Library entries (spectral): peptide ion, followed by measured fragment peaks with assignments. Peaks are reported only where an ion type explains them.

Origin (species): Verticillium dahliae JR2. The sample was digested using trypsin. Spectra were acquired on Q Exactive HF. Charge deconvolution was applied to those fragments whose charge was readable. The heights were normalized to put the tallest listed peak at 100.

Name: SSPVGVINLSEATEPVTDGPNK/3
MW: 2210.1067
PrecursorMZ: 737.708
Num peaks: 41
155.081 4 int GP
169.133 20 int PV-CO
173.092 3 int AT
175.071 3 b2
183.113 2 int LS-H2O
197.128 14 int PV
199.071 3 int SE-H2O
200.140 5 int IN-CO
201.123 4 int LS
203.102 2 int TE-CO
213.087 3 int TE-H2O
217.081 4 int SE
228.134 11 int IN
231.097 3 int TE
254.117 7 b3-H2O
272.124 3 b3
288.117 3 int SEA
341.218 2 int INL
353.219 10 int PVGV
358.207 6 y3
371.154 3 int TDGP
410.199 5 b5-H2O
413.201 3 int PVTD
415.229 38 y4
428.212 2 b5
466.303 5 int PVGVI
509.270 8 b6-H2O
527.284 9 b6
530.256 10 y5
580.348 7 int PVGVIN
631.303 28 y6
730.372 8 y7
809.405 7 y8-H2O
827.425 100 y8
938.458 5 y9-H2O
956.470 10 y9
1057.516 13 y10
1110.540 2 y11-H2O
1128.562 5 y11
1257.582 2 y12
1344.613 4 y13
Confidence: confident

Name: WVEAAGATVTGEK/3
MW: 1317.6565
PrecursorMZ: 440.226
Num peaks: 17
102.056 6 imm. E
129.102 100 y1-H2O
130.066 5 y2-NH3^2
130.087 31 y1-NH3
147.113 46 y1
159.092 37 imm. W
258.163 25 a2
267.148 4 y5^2
276.158 5 y2
286.154 14 b2
300.156 7 int VEA
333.179 26 y3
415.196 4 b3
434.224 60 y4
533.293 18 y5
634.342 16 y6
744.393 5 y8-H2O
Confidence: confident